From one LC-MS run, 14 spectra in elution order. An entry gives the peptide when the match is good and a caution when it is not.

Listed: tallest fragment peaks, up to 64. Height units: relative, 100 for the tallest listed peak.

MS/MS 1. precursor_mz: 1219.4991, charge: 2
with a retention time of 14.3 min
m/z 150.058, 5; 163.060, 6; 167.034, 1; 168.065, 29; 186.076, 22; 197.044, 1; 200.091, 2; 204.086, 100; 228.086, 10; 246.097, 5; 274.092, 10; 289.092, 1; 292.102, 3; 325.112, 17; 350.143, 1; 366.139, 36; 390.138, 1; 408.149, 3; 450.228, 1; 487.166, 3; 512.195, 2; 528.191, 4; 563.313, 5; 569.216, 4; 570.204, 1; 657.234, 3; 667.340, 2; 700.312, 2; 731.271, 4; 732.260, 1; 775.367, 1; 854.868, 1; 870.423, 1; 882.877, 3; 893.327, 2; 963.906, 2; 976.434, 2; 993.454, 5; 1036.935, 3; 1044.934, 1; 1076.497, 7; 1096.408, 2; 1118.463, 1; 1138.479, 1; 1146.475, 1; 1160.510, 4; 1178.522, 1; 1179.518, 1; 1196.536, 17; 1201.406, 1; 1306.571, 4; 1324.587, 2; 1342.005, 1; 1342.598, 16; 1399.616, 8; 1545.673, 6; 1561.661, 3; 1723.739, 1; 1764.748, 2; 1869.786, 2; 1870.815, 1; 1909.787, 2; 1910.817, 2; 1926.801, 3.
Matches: {"NNSDISSTR plus an N-glycan near 1445 Da; its composition is open": "fairly high"}
Matched peaks: 168.065 ox HexNAc-2H2O, 186.076 ox HexNAc-H2O, 204.086 ox HexNAc, 366.139 ox HexHexNAc, 450.228 y4, 512.195 ox HexHexNAcFuc, 528.191 ox Hex2HexNAc, 563.313 y5, 700.312 Y2(2+), 993.454 Y0, 1196.536 Y1, 1342.598 Y1+Fuc, 1399.616 Y2, 1545.673 Y2+Fuc, 1561.661 Y3, 1723.739 Y4

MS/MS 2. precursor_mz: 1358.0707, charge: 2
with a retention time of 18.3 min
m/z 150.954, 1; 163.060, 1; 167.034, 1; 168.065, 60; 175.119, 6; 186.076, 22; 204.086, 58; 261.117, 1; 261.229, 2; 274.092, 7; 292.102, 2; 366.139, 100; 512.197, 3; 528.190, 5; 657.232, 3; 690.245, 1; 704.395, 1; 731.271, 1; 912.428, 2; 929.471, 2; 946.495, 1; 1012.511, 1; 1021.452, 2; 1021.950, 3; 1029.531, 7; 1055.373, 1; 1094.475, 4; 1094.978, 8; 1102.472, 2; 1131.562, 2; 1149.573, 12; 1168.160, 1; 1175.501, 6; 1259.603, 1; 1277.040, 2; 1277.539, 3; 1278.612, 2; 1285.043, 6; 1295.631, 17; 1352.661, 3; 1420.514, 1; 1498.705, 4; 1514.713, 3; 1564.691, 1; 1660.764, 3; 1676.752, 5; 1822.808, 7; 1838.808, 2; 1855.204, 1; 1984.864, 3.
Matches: {"QNLTVTDR carrying about 1769 Da of N-glycan of unsettled composition": "fairly high"}
Matched peaks: 168.065 ox HexNAc-2H2O, 175.119 y1, 186.076 ox HexNAc-H2O, 204.086 ox HexNAc, 366.139 ox HexHexNAc, 512.197 ox HexHexNAcFuc, 528.190 ox Hex2HexNAc, 704.395 y6, 946.495 Y0, 1149.573 Y1, 1295.631 Y1+Fuc, 1352.661 Y2, 1498.705 Y2+Fuc, 1514.713 Y3, 1676.752 Y4, 1838.808 Y5

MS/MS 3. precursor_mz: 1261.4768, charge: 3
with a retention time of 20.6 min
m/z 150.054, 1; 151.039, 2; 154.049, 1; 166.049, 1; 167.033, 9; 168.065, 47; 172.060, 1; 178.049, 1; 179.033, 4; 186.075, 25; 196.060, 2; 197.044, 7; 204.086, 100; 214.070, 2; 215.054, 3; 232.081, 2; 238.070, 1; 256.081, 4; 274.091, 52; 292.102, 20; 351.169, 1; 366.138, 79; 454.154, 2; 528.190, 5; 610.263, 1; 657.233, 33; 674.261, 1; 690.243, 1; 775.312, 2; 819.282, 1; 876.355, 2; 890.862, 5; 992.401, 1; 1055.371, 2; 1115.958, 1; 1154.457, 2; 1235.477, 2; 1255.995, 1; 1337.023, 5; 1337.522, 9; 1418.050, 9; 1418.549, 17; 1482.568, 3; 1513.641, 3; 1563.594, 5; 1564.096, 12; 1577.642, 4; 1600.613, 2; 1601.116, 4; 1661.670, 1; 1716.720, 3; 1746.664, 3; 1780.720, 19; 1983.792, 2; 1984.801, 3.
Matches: {"ISEEN[+2204.7724]ETTC[+57.0215]YM[+15.9949]GK": "fairly high"}
Chemical formula: C147H236N22O88S2
Error: -0.6 ppm
Cleavages seen: 4 of 12
Stretches of unproven order: I1-E6, C9-Y10, M11-K13
Matched peaks: 168.065 ox HexNAc-2H2O, 186.075 ox HexNAc-H2O, 204.086 ox HexNAc, 274.091 ox NeuAc-H2O, 292.102 ox NeuAc, 351.169 y3, 366.138 ox HexHexNAc, 528.190 ox Hex2HexNAc, 610.263 y5-CH4SO, 657.233 ox HexHexNAcNeuAc, 674.261 y5, 775.312 y6, 876.355 y7, 890.862 Y1(2+), 992.401 Y2(2+), 1154.457 Y4(2+), 1235.477 Y5(2+), 1577.642 Y0, 1780.720 Y1, 1983.792 Y2, 1984.801 Y2 isotope

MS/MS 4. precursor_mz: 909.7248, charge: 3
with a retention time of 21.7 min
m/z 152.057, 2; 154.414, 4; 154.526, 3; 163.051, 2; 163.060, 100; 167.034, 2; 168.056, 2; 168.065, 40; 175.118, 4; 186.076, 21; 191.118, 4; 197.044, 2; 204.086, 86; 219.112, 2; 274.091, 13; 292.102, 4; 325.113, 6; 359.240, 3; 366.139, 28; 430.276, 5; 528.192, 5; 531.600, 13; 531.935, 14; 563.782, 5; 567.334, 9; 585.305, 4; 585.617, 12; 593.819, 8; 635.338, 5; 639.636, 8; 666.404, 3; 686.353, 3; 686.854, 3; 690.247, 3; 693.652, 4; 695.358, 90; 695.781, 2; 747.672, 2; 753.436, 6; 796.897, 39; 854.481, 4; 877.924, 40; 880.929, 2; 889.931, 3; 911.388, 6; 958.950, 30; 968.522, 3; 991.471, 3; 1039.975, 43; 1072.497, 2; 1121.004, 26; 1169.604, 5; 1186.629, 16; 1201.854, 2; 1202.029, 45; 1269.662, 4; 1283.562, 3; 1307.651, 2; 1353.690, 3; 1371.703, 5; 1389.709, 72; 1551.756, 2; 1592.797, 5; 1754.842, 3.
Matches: {"AFNQTSHLIR carrying about 1541 Da of N-glycan of unsettled composition": "fairly high"}
Matched peaks: 168.065 ox HexNAc-2H2O, 175.118 y1, 186.076 ox HexNAc-H2O, 191.118 a2, 204.086 ox HexNAc, 219.112 b2, 366.139 ox HexHexNAc, 528.192 ox Hex2HexNAc, 531.600 Y2(3+), 531.935 Y2(3+) isotope, 585.617 Y3(3+), 593.819 Y0(2+), 639.636 Y4(3+), 693.652 Y5(3+), 695.358 Y1(2+), 796.897 Y2(2+), 854.481 y7, 877.924 Y3(2+), 958.950 Y4(2+), 968.522 y8, 1039.975 Y5(2+), 1186.629 Y0, 1389.709 Y1, 1592.797 Y2, 1754.842 Y3

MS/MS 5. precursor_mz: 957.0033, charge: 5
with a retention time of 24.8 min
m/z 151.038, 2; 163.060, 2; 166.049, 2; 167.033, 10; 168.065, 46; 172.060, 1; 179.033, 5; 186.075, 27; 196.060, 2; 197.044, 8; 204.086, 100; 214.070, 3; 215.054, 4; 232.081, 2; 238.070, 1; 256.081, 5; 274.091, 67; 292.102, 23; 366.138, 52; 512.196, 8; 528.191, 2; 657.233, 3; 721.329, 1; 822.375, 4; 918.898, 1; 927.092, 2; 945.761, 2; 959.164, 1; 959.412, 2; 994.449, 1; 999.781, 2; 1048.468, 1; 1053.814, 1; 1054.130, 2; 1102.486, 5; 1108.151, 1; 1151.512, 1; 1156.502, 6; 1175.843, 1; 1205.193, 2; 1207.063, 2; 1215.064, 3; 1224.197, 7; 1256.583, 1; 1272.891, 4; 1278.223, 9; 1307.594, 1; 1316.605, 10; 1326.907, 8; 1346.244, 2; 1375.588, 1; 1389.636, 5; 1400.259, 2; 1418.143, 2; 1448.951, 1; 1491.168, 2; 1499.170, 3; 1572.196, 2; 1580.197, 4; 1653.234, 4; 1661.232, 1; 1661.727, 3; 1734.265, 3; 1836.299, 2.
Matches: none found

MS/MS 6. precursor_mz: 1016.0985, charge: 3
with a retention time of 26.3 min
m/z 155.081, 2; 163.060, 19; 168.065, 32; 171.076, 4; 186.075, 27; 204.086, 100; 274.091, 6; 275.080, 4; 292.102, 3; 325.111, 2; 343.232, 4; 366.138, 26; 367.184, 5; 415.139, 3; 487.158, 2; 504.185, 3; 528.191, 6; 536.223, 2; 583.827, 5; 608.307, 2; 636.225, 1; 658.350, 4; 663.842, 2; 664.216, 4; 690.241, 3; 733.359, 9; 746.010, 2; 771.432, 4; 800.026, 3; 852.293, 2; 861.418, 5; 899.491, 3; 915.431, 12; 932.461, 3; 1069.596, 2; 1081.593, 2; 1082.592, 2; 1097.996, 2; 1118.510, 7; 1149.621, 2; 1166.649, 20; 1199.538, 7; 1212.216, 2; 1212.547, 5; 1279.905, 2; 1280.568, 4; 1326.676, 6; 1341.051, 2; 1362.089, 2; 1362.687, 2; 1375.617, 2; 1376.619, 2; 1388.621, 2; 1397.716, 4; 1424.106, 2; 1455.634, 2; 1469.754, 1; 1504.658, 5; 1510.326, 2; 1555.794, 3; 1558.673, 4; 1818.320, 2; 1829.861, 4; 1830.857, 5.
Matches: {"NC[+57.0215]SAAC[+57.0215]PGLQLSNNPVK, glycosylated (about 1216 Da of glycan, composition uncertain)": "fairly high"}
Matched peaks: 155.081 int(PG), 168.065 ox HexNAc-2H2O, 186.075 ox HexNAc-H2O, 204.086 ox HexNAc, 275.080 b2, 343.232 y3, 366.138 ox HexHexNAc, 415.139 b4-H2O, 487.158 b5-NH3, 504.185 b5, 528.191 ox Hex2HexNAc, 583.827 y11(2+), 636.225 a6, 658.350 y6, 663.842 y12(2+), 664.216 b6, 746.010 Y2(3+), 771.432 y7, 800.026 Y3(3+), 899.491 y8, 915.431 Y0(2+), 1069.596 y10, 1118.510 Y2(2+), 1149.621 y11-NH3, 1166.649 y11, 1199.538 Y3(2+), 1280.568 Y4(2+), 1326.676 y12, 1397.716 y13, 1555.794 y15, 1829.861 Y0, 1830.857 Y0 isotope

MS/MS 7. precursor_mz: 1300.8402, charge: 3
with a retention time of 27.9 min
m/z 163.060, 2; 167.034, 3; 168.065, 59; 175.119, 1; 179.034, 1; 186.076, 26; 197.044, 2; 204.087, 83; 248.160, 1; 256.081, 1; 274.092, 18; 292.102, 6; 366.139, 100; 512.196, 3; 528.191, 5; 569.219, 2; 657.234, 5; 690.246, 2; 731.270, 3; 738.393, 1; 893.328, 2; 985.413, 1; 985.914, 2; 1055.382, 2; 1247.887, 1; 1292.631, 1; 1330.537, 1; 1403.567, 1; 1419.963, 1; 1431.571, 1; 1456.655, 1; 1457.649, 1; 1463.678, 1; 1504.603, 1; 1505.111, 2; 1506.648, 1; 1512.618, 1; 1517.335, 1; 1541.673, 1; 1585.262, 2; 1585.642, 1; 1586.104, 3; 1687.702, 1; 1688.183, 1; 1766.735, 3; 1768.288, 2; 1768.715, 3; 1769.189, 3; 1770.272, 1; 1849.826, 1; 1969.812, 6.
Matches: no reliable match

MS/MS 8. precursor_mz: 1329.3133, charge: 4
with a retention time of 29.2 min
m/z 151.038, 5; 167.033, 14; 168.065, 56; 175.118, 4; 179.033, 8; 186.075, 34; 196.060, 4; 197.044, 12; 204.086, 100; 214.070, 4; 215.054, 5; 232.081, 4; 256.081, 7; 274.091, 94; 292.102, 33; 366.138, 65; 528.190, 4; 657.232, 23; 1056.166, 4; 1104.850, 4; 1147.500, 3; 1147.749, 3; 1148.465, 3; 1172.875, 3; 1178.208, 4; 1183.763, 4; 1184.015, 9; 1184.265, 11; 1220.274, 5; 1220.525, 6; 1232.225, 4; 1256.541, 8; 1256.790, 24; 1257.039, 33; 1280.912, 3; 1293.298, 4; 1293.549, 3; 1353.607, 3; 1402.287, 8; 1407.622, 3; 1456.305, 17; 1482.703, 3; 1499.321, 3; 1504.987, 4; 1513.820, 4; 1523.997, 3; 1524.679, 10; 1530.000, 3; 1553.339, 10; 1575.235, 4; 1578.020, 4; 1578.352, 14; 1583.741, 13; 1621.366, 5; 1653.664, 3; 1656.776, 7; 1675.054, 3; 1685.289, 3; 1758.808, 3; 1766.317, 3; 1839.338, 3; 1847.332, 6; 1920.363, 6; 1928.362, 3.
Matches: none found

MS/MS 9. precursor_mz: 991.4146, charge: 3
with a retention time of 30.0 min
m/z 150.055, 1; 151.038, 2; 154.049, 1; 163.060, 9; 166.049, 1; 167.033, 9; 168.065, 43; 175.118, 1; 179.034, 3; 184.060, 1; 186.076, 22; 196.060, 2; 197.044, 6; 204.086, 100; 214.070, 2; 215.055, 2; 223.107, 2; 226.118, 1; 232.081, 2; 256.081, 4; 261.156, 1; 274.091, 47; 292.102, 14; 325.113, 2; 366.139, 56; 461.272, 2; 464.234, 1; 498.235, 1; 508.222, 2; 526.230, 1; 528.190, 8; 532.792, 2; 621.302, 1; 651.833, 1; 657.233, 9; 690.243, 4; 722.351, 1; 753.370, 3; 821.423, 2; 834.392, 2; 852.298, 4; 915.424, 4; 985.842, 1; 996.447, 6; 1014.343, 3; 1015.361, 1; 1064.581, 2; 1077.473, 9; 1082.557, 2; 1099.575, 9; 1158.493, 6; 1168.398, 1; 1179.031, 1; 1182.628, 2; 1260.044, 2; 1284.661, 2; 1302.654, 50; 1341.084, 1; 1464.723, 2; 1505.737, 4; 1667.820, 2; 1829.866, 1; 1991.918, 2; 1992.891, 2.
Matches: {"SYAGFLTVN[+1872.6505]K": "fairly high"}
Chemical formula: C122H194N16O68
Error: +0.2 ppm
Cleavages seen: 3 of 9
Stretches of unproven order: S1-F5, T7-V8, N9-K10
Matched peaks: 168.065 ox HexNAc-2H2O, 186.076 ox HexNAc-H2O, 204.086 ox HexNAc, 223.107 a2, 261.156 y2, 274.091 ox NeuAc-H2O, 292.102 ox NeuAc, 366.139 ox HexHexNAc, 461.272 y4, 498.235 a5, 508.222 b5-H2O, 526.230 b5, 528.190 ox Hex2HexNAc, 621.302 b6-H2O, 651.833 Y1(2+), 657.233 ox HexHexNAcNeuAc, 722.351 b7-H2O, 753.370 Y2(2+), 821.423 b8-H2O, 834.392 Y3(2+), 915.424 Y4(2+), 996.447 Y5(2+), 1099.575 Y0, 1302.654 Y1, 1505.737 Y2, 1667.820 Y3, 1829.866 Y4, 1991.918 Y5

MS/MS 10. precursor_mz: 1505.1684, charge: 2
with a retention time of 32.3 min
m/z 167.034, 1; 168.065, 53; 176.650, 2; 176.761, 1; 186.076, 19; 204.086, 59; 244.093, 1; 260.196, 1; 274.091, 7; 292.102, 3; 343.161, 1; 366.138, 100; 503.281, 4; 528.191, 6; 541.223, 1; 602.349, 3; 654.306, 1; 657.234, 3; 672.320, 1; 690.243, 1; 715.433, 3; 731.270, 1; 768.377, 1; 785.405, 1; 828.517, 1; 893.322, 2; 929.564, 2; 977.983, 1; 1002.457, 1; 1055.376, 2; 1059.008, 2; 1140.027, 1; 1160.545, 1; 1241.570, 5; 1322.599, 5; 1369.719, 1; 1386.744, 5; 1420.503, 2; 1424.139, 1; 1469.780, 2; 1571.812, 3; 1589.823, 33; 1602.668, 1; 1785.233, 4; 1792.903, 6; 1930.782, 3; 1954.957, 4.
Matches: {"EVNDTLLVNELK with an N-glycan of about 1623 Da, composition not settled": "fairly high"}
Matched peaks: 168.065 ox HexNAc-2H2O, 186.076 ox HexNAc-H2O, 204.086 ox HexNAc, 244.093 int(NE), 260.196 y2, 343.161 b3, 366.138 ox HexHexNAc, 503.281 y4, 528.191 ox Hex2HexNAc, 541.223 b5-H2O, 602.349 y5, 654.306 b6-H2O, 672.320 b6, 715.433 y6, 768.377 b7-NH3, 785.405 b7, 828.517 y7, 929.564 y8, 977.983 Y3(2+), 1059.008 Y4(2+), 1140.027 Y5(2+), 1386.744 Y0, 1589.823 Y1, 1792.903 Y2, 1954.957 Y3

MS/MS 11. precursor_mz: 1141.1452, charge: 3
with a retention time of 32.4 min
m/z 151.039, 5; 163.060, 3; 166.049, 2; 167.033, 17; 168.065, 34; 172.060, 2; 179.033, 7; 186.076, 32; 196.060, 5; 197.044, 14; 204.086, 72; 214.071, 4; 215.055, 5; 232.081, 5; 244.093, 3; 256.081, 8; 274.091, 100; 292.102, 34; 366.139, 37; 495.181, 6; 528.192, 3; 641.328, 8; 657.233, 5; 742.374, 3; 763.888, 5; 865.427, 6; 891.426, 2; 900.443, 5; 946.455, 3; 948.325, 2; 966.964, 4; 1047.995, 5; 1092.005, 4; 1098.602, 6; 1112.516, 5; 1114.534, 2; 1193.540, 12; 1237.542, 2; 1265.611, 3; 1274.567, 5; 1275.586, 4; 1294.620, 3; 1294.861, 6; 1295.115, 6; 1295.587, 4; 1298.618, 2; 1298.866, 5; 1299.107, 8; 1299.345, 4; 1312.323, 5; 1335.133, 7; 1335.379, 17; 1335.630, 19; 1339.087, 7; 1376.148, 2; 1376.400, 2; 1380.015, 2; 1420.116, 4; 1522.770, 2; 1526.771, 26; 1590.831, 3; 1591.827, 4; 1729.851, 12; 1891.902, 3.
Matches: no confident match

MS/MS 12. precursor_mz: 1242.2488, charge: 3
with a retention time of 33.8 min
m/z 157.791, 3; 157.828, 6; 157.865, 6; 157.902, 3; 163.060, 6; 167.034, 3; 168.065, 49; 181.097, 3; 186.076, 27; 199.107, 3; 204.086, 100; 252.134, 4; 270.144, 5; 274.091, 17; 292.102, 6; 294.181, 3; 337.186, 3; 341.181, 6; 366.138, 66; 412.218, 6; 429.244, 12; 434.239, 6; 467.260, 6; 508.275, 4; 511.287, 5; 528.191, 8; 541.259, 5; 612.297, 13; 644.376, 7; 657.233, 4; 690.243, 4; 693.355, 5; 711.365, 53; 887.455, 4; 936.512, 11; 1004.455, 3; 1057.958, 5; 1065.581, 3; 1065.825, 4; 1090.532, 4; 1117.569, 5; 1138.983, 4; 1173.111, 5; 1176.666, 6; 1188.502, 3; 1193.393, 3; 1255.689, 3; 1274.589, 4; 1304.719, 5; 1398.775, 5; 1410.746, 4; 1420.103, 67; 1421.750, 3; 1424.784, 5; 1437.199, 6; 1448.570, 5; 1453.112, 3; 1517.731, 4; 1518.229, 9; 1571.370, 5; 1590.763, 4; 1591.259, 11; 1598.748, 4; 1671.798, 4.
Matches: none found

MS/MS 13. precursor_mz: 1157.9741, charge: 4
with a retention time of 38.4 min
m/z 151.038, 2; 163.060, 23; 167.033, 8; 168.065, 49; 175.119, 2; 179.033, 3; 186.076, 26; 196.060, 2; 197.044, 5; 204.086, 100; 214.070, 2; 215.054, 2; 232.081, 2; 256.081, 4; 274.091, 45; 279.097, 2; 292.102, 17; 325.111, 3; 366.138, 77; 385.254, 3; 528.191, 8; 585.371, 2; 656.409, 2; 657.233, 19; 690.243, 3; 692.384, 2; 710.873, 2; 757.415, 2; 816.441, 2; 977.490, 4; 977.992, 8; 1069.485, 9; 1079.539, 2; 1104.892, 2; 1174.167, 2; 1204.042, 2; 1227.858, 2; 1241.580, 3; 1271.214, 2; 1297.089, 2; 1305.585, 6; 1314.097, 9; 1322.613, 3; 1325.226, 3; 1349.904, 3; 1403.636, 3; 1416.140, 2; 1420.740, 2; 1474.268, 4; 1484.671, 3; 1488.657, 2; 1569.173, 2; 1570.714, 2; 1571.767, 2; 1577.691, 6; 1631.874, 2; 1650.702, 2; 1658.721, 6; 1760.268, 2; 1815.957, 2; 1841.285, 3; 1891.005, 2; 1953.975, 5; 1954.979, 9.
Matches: unknown

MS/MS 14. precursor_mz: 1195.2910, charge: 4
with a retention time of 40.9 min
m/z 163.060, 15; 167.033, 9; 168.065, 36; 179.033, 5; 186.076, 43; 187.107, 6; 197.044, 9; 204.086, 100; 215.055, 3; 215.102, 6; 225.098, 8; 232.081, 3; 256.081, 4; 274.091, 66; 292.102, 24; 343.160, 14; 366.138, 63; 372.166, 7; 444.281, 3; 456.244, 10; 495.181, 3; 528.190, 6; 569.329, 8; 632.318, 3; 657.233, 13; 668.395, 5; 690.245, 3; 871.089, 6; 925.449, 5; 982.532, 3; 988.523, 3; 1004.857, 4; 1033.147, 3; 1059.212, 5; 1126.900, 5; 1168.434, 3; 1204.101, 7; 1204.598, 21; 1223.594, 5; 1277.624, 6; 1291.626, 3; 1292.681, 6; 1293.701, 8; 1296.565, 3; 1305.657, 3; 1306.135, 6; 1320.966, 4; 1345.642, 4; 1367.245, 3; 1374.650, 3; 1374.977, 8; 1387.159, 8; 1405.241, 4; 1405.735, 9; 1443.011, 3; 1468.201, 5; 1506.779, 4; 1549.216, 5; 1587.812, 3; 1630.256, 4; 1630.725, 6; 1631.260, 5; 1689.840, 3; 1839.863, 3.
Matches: no reliable match

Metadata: Proteins digested either in solution (ISD) or by protein aggregation capture (PAC); optional plasma pretreatments coded SMSC and RPR; LC-MS/MS proteomics. Protease used: trypsin. Fragmentation: HCD.